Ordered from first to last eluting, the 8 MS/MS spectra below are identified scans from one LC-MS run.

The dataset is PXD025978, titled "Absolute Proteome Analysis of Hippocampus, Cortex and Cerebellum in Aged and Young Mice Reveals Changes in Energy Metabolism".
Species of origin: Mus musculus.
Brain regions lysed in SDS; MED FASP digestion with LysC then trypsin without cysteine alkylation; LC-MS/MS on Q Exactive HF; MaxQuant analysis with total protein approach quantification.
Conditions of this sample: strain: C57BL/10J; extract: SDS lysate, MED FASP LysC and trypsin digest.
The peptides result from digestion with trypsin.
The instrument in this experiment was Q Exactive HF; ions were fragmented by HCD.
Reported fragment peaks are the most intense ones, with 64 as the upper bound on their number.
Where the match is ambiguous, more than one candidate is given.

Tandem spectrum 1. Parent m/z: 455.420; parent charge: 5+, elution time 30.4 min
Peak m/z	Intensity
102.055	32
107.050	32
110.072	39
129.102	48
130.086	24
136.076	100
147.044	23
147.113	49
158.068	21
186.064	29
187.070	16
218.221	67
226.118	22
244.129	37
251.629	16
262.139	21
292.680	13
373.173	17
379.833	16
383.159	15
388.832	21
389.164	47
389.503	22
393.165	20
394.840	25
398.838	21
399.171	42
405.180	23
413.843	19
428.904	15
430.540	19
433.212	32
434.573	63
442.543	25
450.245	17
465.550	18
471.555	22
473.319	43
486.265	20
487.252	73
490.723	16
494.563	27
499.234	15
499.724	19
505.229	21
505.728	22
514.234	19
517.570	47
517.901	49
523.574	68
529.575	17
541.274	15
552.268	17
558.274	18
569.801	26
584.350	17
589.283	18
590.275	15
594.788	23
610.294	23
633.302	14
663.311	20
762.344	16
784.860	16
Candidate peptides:
1. ERSPRPQSFCHSSSISPQDK - fairly confident
Molecular formula: C94H149N31O33S; Share of listed intensity explained: 31%; Backbone bonds with an ion: 8 of 19
Explained peaks: a1+ = 102.055, imm(H) = 110.072, y1-H2O+ = 129.102, y1-NH3+ = 130.086, y1+ = 147.113, y4++ = 244.129, y2+ = 262.139, y3-NH3+ = 373.173, b11+++ = 442.543, b12+++ = 471.555, y4+ = 487.252, y14+++ = 517.570, y14+++ isotope = 517.901, b14+++ = 529.575, b10++ = 594.788, b11++ = 663.311, b14-H2O++ = 784.860

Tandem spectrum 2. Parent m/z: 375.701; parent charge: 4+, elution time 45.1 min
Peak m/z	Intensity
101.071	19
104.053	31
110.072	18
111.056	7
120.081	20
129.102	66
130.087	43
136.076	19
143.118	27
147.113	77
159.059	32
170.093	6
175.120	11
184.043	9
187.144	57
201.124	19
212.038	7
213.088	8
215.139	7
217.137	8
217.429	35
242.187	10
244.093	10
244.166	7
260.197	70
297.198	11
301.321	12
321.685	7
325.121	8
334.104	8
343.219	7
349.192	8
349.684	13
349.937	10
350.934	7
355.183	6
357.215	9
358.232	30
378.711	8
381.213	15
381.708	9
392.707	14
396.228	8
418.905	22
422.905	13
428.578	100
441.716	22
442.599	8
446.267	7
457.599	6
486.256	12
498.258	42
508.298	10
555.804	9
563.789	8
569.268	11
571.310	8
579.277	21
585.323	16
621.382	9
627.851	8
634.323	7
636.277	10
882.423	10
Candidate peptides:
1. NMLIRTHMQDLK - fairly confident
Molecular formula: C63H110N20O18S2; Share of listed intensity explained: 36%; Backbone bonds with an ion: 5 of 11
Explained peaks: imm(Q) = 101.071, imm(M) = 104.053, imm(H) = 110.072, y1-H2O+ = 129.102, y1-NH3+ = 130.087, y1+ = 147.113, y2-H2O+ = 242.187, y2+ = 260.197, y3-H2O+ = 357.215, y9+++ = 381.213, y10+++ = 418.905, y4-NH3+ = 486.256, internal IRTH = 508.298, y9++ = 571.310, y10++ = 627.851, y5+ = 634.323

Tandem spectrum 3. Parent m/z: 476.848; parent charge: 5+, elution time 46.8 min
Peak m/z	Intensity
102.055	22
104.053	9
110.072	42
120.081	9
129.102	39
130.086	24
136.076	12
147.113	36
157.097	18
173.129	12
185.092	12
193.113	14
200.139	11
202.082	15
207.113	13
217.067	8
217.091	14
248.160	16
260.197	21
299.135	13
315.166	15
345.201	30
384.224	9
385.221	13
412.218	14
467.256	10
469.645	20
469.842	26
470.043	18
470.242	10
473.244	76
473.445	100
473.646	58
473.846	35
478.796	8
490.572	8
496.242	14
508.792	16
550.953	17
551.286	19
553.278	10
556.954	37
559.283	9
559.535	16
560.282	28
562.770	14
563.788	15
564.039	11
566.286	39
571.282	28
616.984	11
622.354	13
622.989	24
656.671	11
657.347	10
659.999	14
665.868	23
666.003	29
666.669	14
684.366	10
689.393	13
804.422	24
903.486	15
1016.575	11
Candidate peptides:
1. EEEERRIAEMGRPILGEHTK - fairly confident
Molecular formula: C99H166N32O34S; Share of listed intensity explained: 50%; Backbone bonds with an ion: 7 of 19
Explained peaks: a1+ = 102.055, imm(M) = 104.053, imm(H) = 110.072, y1-H2O+ = 129.102, y1-NH3+ = 130.086, y1+ = 147.113, y3++ = 193.113, y2+ = 248.160, y3+ = 385.221, prec-H2O^5 = 473.244, prec-NH3^5 = 473.445, prec-NH3^5 isotope = 473.646, prec-NH3^5 2nd isotope = 473.846, b12+++ = 496.242, y5-H2O+ = 553.278, b9-H2O++ = 562.770, b14+++ = 566.286, y5+ = 571.282, b16+++ = 622.989, b17+++ = 666.003, y6+ = 684.366

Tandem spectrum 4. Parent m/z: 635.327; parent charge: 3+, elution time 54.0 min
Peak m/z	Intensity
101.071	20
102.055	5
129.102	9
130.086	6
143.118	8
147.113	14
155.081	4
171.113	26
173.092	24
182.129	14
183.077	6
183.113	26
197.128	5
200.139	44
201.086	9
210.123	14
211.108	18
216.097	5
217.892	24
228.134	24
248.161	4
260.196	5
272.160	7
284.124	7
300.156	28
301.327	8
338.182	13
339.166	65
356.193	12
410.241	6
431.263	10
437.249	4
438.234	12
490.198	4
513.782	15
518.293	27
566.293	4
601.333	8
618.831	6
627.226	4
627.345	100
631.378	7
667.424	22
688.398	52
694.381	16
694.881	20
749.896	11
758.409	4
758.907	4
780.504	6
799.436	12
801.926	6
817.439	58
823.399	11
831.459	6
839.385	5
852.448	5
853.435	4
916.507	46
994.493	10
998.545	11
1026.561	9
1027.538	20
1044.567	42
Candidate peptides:
1. EATSQSVEQLEARVQTK - fairly confident
Molecular formula: C78H134N24O31; Share of listed intensity explained: 18%; Backbone bonds with an ion: 9 of 16
Explained peaks: imm(Q) = 101.071, a1+ = 102.055, y1-H2O+ = 129.102, y1-NH3+ = 130.086, y1+ = 147.113, a2+ = 173.092, b2-H2O+ = 183.077, b2+ = 201.086, y2+ = 248.161, b3-H2O+ = 284.124, y10++ = 601.333, y5+ = 631.378, y12++ = 694.381, y12++ isotope = 694.881, y13-NH3++ = 749.896, y13++ = 758.409, y13++ isotope = 758.907, y14++ = 801.926, y7+ = 831.459, y15++ = 852.448
Probable second peptide in the scan: TAVCDIPPRGLK (2+, m/z 635.35): y2+ = 260.196, b3+ = 272.160, b5+ = 490.198, y6+ = 667.424, y7+ = 780.504, y9+ = 998.545

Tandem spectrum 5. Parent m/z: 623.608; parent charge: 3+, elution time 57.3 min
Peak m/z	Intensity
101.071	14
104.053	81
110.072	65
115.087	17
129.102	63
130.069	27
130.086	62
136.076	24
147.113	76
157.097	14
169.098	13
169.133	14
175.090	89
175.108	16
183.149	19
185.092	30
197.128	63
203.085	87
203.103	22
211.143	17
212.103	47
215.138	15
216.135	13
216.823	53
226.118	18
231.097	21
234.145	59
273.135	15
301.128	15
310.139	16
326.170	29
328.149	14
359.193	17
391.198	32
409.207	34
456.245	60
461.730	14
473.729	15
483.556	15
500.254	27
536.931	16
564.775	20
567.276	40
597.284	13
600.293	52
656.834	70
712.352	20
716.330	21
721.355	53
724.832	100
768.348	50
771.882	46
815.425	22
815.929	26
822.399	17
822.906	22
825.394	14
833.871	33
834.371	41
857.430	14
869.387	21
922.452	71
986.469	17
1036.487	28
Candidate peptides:
1. MAMSPASDDRCWNGISK - fairly confident
Molecular formula: C76H121N23O26S3; Share of listed intensity explained: 36%; Backbone bonds with an ion: 6 of 16
Explained peaks: imm(M) = 104.053, y1-H2O+ = 129.102, y1-NH3+ = 130.086, y1+ = 147.113, a2+ = 175.090, b2+ = 203.085, y2-H2O+ = 216.135, y2+ = 234.145, y8-NH3++ = 473.729, y13++ = 724.832, y14++ = 768.348, y15++ = 833.871, y15++ isotope = 834.371, y16++ = 869.387

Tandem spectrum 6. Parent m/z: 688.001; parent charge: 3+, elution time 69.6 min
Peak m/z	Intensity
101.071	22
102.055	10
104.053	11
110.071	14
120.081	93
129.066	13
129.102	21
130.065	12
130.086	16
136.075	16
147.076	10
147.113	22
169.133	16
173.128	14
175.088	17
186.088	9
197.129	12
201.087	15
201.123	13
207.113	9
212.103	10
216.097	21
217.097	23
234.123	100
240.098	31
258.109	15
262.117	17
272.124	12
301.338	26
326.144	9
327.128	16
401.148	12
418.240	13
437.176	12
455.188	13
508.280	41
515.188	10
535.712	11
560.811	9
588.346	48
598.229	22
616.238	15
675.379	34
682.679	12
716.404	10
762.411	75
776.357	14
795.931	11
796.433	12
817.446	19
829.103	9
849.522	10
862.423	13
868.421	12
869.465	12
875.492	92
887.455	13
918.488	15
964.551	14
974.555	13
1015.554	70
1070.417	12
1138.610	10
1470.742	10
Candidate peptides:
1. EQSQPCAENTVLSSGLTAAR - fairly confident
Molecular formula: C83H140N26O33S; Share of listed intensity explained: 32%; Backbone bonds with an ion: 7 of 19
Explained peaks: imm(Q) = 101.071, a1+ = 102.055, b2-H2O+ = 240.098, b2+ = 258.109, b3-H2O+ = 327.128, internal PCAE = 401.148, y4+ = 418.240, b4-H2O+ = 455.188, internal PCAEN = 515.188, y6+ = 588.346, internal PCAENT = 616.238, y7+ = 675.379, y8+ = 762.411, y9+ = 875.492, y10+ = 974.555, b10-H2O+ = 1070.417

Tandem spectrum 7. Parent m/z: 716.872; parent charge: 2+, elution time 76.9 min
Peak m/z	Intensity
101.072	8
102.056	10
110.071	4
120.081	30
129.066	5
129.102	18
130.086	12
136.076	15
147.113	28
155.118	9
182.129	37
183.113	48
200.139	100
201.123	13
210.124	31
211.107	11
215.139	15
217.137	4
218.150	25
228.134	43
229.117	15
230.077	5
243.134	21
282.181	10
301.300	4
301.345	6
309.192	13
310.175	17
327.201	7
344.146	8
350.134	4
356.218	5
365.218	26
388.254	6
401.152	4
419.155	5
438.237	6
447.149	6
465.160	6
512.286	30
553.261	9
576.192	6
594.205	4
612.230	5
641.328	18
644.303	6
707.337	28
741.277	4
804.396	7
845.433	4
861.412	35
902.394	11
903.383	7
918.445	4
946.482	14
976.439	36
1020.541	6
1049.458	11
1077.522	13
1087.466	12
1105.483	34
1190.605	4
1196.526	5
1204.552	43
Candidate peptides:
1. ELIMTNDDILQK - fairly confident
Molecular formula: C61H105N15O22S; Share of listed intensity explained: 16%; Backbone bonds with an ion: 6 of 11
Explained peaks: imm(Q) = 101.072, a1+ = 102.056, y1-H2O+ = 129.102, y1-NH3+ = 130.086, y1+ = 147.113, a2+ = 215.139, b2+ = 243.134, b3+ = 356.218, y3+ = 388.254, y7+ = 845.433, y8+ = 946.482, y9+ = 1077.522, y10+ = 1190.605

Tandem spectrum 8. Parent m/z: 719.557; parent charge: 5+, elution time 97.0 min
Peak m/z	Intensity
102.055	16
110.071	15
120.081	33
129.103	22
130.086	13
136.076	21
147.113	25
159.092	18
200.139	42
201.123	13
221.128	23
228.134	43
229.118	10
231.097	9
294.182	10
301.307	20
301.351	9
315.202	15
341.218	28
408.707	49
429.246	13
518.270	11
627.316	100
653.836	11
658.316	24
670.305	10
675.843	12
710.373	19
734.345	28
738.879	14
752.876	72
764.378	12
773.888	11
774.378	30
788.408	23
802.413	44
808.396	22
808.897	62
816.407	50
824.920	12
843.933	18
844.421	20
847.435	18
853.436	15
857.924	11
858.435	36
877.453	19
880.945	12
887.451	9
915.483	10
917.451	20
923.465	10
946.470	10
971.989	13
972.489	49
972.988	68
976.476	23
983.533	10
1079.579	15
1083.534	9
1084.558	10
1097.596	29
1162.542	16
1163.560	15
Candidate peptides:
1. SARDLDLRDGPGPPGVTENVGQSLWEISESHFK - fairly confident
Molecular formula: C156H241N45O53; Share of listed intensity explained: 41%; Backbone bonds with an ion: 14 of 32
Explained peaks: imm(E) = 102.055, imm(H) = 110.071, imm(F) = 120.081, y1-H2O+ = 129.103, y1-NH3+ = 130.086, y1+ = 147.113, imm(W) = 159.092, y2+ = 294.182, y4+ = 518.270, b12++ = 627.316, b6+ = 658.316, b13++ = 675.843, y6+ = 734.345, b15++ = 752.876, y13++ = 774.378, b16++ = 802.413, b17-H2O++ = 843.933, b17-NH3++ = 844.421, y7+ = 847.435, y15++ = 880.945, b18++ = 917.451, y8+ = 976.476, y9+ = 1162.542